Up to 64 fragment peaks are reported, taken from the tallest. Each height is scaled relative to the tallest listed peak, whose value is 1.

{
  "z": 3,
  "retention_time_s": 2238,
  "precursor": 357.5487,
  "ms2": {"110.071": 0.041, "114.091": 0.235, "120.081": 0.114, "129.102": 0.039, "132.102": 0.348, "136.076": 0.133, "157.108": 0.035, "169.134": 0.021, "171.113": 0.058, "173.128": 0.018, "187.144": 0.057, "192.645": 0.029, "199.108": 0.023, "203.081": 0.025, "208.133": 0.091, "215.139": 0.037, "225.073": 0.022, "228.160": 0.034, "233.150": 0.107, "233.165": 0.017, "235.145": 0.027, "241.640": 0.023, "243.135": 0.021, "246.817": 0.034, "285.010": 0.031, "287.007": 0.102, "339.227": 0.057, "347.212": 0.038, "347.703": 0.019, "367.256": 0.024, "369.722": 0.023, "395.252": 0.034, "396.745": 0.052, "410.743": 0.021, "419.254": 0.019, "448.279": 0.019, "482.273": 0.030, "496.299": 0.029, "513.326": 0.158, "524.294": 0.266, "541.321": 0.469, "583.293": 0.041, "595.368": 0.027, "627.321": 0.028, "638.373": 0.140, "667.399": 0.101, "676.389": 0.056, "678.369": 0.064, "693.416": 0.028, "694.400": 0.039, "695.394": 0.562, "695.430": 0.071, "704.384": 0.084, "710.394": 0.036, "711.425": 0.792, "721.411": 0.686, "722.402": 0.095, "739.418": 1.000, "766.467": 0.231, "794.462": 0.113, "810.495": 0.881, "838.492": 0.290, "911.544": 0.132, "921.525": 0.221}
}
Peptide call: RRVEPTVTI
Est. probability: 0.99
Other contenders: none in contention
Mods: none
Formula: C46H83N15O14
Monoisotopic mass: 1069.6244 Da
Error: -0.1 ppm
Matched intensity: 67%
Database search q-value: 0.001
Protein match: HLA class II histocompatibility antigen, DQ beta 1 chain (HLA-DQB1, P01920)
Position in protein: 125-133
Assignments:
y1-H2O	114.091
y1	132.102
b2²⁺	157.108
PT-CO internal	171.113
PT internal	199.108
y2-H2O	215.139
y2	233.150
b3-NH3	395.252
b7-H2O²⁺	410.743
RVEP internal	482.273
a4	513.326
b4-NH3	524.294
b4	541.321
b5	638.373
a6	711.425
b6-H2O	721.411
b6	739.418
a7	810.495
b7	838.492
b8-H2O	921.525

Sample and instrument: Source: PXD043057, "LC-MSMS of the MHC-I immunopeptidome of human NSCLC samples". The sample derives from Homo sapiens. Sample conditions: material: lung tumor tissue; clinical group: non-small cell lung carcinoma; extract: MHC class I immunoprecipitation (W6/32), eluted peptides. The peptides were analyzed without enzymatic digestion. MS used: orbitrap.